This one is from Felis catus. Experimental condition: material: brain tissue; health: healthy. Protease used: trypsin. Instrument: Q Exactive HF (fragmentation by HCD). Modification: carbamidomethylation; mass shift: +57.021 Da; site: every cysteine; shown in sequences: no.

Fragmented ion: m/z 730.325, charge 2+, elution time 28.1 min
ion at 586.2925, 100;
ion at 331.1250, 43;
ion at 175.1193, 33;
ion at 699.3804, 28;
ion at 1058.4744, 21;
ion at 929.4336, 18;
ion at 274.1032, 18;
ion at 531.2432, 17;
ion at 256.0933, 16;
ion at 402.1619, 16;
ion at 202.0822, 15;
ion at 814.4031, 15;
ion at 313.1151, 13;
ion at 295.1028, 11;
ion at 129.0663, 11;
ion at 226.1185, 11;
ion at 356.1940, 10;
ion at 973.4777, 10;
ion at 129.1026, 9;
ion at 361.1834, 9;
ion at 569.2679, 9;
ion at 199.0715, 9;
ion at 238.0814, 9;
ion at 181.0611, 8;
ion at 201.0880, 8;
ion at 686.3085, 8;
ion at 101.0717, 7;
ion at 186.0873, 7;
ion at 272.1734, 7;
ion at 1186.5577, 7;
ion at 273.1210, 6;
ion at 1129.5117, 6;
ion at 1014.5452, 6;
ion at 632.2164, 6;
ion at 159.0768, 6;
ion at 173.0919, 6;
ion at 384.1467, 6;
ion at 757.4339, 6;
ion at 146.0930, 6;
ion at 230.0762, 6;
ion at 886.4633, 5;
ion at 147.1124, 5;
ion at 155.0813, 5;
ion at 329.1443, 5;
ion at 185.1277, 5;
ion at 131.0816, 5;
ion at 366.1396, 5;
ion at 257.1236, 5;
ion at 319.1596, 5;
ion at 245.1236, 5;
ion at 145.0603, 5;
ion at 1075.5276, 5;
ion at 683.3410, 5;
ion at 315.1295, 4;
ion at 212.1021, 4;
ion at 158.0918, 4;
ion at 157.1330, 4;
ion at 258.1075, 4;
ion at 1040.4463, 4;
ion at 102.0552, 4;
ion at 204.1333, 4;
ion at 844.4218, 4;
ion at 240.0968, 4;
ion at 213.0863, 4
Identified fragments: y1 +R = 175.1193; y3 +GE = 361.1834; y5 +PQ = 586.2925; y6 +I = 699.3804; y7 +D = 814.4031; y8 +D = 929.4336; y9 +E = 1058.4744; y10 +A = 1129.5117; b3 +(ac)-SSG = 274.1032; b4 +G = 331.1250; b5 +A = 402.1619; y1-NH3 = 158.0918; y5-NH3 = 569.2679; b2-H2O = 199.0715; b3-H2O = 256.0933; b4-H2O = 313.1151; a1 = 102.0552; internal-GA = 129.0663; internal-SG = 145.0603; internal-AE-CO = 173.0919; internal-QG = 186.0873; internal-AE = 201.0880; internal-SGG = 202.0822; internal-PQ = 226.1185; internal-GAE-H2O = 240.0968; internal-GAE = 258.1075; internal-SGGA = 273.1210; internal-QGE = 315.1295; Imm-Q = 101.0717
Call: (ac)-SSGGAEDDIPQGER - almost certain
Modifications: acetylation on the N-terminus
Elemental formula: C57H90N18O27
Monoisotopic mass: 1458.6223 Da
Explained intensity: 67%
Bond coverage: 9 of 13
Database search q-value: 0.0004
From protein: Protein SCAI (SCAI, A0ABI7XRX2)
Organism: Felis catus
Measured neutral mass: 1458.635 Da
Residues whose order the peaks leave open: S1-G3, P10-Q11, G12-E13